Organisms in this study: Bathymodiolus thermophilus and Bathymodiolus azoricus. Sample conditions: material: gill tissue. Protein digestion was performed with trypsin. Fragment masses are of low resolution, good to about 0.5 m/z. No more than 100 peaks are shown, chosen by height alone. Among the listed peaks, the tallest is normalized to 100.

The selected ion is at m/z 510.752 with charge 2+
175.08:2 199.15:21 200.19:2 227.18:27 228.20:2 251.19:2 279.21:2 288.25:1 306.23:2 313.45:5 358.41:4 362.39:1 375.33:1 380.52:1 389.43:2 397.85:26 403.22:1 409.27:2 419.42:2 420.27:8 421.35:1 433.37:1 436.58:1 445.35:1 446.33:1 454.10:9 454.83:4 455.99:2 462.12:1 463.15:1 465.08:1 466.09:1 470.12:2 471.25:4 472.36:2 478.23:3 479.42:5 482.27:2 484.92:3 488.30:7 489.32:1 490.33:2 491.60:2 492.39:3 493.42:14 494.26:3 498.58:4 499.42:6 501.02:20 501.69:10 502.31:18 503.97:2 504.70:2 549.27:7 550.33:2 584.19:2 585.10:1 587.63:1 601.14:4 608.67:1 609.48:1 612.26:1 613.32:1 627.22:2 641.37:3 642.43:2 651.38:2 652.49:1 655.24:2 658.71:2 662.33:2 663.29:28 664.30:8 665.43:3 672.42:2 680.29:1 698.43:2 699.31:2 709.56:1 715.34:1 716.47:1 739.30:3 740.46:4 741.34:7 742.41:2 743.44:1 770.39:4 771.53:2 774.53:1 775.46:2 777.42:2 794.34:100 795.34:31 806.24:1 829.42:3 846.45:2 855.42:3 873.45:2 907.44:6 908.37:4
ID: ILMNENMR (prob. 0.99)
Mods: none
Molecular formula: C41H73N13O13S2
Calculated monoisotopic mass: 1019.4892 Da
Cleavages seen: 7 of 7
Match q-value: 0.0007
Stretches of unproven order: none
Matched peaks:
794.34	y6
795.34	y6 M+1
663.29	y5
227.18	b2
397.85	y6(2+)
199.15	a2
501.69	precursor-H2O(2+)
664.30	y5 M+1
420.27	y3
549.27	y4
907.44	y7
908.37	y7 M+1
829.42	b7-NH3
175.08	y1
306.23	y2
777.42	y6-NH3
550.33	y4 M+1
421.35	y3 M+1